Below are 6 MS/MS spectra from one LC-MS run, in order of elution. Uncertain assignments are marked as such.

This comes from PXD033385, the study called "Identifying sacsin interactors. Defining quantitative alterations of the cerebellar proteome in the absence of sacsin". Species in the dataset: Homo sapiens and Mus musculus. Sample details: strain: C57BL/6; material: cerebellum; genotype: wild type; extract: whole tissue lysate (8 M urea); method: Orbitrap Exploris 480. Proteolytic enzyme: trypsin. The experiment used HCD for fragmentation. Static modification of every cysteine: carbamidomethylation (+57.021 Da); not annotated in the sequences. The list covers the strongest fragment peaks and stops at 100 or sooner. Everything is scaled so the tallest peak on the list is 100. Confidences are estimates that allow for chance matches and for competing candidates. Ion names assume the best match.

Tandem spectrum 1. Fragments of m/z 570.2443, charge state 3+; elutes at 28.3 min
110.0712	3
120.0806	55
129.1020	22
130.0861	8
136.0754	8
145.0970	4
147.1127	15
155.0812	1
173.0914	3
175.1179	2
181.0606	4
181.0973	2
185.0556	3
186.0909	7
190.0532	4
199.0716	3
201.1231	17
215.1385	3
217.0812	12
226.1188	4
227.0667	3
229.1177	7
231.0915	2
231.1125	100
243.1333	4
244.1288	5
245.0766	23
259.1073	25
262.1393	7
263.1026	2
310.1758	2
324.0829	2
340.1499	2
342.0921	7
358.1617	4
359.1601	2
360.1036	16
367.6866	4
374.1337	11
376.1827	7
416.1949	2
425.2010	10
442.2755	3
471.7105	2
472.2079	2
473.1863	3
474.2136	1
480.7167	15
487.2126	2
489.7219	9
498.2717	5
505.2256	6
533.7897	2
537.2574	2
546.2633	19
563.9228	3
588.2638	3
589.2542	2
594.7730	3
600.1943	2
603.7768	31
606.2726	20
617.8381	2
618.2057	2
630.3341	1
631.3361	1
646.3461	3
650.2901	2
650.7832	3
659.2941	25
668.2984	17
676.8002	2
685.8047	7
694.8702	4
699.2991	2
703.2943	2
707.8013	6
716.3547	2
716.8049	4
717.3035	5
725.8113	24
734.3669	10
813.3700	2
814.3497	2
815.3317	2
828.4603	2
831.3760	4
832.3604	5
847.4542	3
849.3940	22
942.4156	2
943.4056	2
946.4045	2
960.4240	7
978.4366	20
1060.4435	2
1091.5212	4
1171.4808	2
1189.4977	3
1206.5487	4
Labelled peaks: y1+ (147.1127), y2+ (262.1393), y3+ (376.1827), y4+ (505.2256), y5+ (606.2726), y6+ (734.3669), y6++ (367.6866), y7+ (849.3940), y7++ (425.2010), y8+ (978.4366), y8++ (489.7219), y9+ (1091.5212), y9++ (546.2633), y10+ (1206.5487), y10++ (603.7768), y11++ (668.2984), y12++ (725.8113), b2+ (259.1073), b3+ (374.1337), b5+ (618.2057), y1-H2O+ (129.1020), y1-NH3+ (130.0861), y2-H2O+ (244.1288), y3-NH3+ (359.1601), y4-H2O+ (487.2126), y5-H2O+ (588.2638), y6-H2O+ (716.3547), y7-H2O+ (831.3760), y7-NH3+ (832.3604), y7-H2O++ (416.1949), y8-H2O+ (960.4240), y8-H2O++ (480.7167), y9-H2O++ (537.2574), y10-H2O++ (594.7730), y11-H2O++ (659.2941), y12-H2O++ (716.8049), y12-NH3++ (717.3035), b5-H2O+ (600.1943), a2+ (231.1125), internal-DL-CO (201.1231), internal-LE-CO (215.1385), internal-DE-CO (217.0812), internal-DE-H2O (227.0667), internal-DL (229.1177), internal-LE (243.1333), internal-DE (245.0766), internal-FD (263.1026), internal-EDL-H2O (340.1499), internal-DED-H2O (342.0921), internal-EDL (358.1617), internal-DED (360.1036), internal-DEDL (473.1863), Imm-F (120.0806)
Best candidate: [Glu->pyro-Glu]-EFDEDLEDKTENDK, 75%

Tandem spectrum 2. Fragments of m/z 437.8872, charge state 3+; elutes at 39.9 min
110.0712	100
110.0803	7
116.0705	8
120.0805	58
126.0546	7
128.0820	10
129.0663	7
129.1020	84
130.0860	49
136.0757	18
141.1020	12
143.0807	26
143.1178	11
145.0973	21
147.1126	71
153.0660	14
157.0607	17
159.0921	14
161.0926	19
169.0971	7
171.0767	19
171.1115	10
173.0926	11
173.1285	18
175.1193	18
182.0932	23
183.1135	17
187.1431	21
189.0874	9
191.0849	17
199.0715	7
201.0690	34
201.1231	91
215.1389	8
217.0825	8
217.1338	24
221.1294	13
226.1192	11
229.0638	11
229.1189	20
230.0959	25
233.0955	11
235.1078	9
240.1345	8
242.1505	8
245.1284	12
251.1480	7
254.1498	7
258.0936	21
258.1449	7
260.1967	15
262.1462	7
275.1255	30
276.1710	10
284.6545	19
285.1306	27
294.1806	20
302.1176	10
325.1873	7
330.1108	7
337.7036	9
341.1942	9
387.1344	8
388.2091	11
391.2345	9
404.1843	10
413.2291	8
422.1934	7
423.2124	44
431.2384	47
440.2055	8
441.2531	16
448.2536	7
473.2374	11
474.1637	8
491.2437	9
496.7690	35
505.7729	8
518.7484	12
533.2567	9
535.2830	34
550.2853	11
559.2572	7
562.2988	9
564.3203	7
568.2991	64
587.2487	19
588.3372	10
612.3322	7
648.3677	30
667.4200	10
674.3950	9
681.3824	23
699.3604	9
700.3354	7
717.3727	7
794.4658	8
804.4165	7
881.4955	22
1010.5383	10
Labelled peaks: none
Best candidate: unknown

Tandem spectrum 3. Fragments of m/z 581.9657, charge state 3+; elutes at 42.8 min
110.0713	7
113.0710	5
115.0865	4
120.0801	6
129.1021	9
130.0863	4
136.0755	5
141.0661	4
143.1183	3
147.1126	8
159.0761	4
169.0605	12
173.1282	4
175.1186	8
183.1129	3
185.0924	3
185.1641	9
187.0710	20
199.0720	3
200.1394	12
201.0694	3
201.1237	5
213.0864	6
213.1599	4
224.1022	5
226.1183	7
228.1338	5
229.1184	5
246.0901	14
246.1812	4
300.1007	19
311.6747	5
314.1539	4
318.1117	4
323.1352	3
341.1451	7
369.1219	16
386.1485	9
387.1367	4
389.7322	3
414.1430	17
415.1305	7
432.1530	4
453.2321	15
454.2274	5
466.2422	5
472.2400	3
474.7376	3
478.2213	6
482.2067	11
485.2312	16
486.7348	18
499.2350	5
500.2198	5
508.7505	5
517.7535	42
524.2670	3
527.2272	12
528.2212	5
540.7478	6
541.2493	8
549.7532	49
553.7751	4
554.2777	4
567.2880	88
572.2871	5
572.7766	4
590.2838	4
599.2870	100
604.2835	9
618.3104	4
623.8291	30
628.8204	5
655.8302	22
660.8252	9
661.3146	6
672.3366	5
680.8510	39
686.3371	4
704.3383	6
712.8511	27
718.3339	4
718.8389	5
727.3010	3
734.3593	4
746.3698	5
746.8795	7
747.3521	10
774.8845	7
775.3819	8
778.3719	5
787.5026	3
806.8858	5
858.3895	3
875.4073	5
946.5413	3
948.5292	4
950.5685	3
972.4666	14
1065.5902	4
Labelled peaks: y1+ (147.1126), y2+ (246.1812), y5+ (618.3104), y6+ (747.3521), y7+ (875.4073), y8+ (972.4666), y8++ (486.7348), b4+ (472.2400), y1-H2O+ (129.1021), y1-NH3+ (130.0863), y7-NH3+ (858.3895), y8-NH3++ (478.2213), b2-H2O+ (213.0864), b3-H2O+ (341.1451), b4-H2O+ (454.2274), b5-NH3+ (554.2777)
Best candidate: ETQIVSLPQEENEVK via the M+1 peak, 90%
Calculated mass: 1741.8734 Da | Share of listed intensity explained: 11% | Protein's organism: Mus musculus

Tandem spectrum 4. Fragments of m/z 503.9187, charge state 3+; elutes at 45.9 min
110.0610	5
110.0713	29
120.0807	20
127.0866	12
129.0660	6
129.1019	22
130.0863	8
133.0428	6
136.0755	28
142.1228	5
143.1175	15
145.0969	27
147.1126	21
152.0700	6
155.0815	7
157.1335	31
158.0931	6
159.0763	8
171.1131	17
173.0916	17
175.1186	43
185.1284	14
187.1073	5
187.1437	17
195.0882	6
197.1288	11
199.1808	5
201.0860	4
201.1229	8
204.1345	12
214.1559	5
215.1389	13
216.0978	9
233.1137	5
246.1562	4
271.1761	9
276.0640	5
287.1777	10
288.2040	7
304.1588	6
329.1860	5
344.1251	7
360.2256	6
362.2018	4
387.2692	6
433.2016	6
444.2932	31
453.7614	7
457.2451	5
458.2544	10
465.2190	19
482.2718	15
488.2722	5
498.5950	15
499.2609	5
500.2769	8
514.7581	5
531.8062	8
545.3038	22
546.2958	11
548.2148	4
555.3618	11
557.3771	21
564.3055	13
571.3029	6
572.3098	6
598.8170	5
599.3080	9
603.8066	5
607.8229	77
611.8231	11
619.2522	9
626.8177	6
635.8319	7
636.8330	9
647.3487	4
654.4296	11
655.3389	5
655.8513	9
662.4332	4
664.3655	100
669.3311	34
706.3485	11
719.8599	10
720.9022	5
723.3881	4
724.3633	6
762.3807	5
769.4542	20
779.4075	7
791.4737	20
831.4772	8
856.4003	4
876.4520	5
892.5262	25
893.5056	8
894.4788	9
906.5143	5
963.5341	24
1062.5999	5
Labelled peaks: y1+ (175.1186), y2+ (288.2040), y5+ (555.3618), y6+ (654.4296), y7+ (769.4542), y8+ (906.5143), y8++ (453.7614), y9+ (963.5341), y9++ (482.2718), y10+ (1062.5999), y10++ (531.8062), y11++ (611.8231), y12++ (669.3311), y13++ (719.8599), b2+ (173.0916), y1-NH3+ (158.0931), y2-NH3+ (271.1761), b2-H2O+ (155.0815), a2+ (145.0969), Imm-H (110.0713), Imm-C(cam) (133.0428)
Best candidate: ATDCVGHDVAT[Dehydrated]LLR, 85%
Calculated mass: 1508.7406 Da | Share of listed intensity explained: 25% | Protein's organism: Mus musculus

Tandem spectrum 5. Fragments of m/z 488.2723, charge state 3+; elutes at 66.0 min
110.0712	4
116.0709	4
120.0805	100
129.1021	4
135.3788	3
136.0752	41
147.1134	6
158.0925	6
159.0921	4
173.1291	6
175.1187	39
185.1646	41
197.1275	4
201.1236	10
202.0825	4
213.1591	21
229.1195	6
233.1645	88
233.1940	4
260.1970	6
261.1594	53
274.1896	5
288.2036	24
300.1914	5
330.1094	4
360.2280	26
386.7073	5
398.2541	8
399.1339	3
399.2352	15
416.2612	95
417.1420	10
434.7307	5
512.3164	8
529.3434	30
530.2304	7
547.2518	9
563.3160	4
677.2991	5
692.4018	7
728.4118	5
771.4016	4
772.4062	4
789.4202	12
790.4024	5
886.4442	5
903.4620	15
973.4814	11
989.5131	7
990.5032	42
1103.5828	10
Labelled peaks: y1+ (175.1187), y2+ (288.2036), y3+ (416.2612), y4+ (529.3434), y5+ (692.4018), y6+ (789.4202), y7+ (903.4620), y8+ (990.5032), y9+ (1103.5828), b2+ (261.1594), b3+ (360.2280), b7+ (771.4016), y1-NH3+ (158.0925), y3-NH3+ (399.2352), y4-NH3+ (512.3164), y6-NH3+ (772.4062), y6-NH3++ (386.7073), y7-NH3+ (886.4442), y8-NH3+ (973.4814), a2+ (233.1645), internal-LS-CO (173.1291), internal-IV-CO (185.1646), internal-LS (201.1236), internal-SN (202.0825), internal-IV (213.1591), internal-VLS (300.1914), Imm-F (120.0805), Imm-Y (136.0752)
Best candidate: FIVLSNN[Ammonia-loss]YLQIR, 65%; FIVLSN[Ammonia-loss]NYLQIR, 10%

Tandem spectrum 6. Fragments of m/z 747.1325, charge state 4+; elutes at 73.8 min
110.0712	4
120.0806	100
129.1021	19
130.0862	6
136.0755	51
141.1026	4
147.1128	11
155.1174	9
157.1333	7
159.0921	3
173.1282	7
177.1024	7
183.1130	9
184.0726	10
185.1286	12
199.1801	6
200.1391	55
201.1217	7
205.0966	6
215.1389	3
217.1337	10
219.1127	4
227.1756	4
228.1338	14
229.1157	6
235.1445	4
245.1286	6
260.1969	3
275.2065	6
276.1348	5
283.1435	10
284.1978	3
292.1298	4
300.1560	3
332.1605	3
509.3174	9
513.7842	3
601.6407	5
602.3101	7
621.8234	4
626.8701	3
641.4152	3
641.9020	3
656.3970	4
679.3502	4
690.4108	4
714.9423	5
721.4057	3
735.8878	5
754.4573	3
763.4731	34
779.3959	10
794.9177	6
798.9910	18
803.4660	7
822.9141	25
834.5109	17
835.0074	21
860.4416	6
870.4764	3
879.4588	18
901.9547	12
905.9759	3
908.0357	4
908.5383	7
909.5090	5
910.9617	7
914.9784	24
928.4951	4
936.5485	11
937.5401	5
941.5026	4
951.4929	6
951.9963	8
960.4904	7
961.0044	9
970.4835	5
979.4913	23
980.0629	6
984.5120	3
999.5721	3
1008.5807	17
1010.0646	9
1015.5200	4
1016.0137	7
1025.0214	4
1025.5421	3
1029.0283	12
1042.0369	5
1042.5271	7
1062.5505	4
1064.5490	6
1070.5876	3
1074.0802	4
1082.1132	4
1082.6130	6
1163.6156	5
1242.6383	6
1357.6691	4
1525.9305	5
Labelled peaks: none
Best candidate: no peptide assigned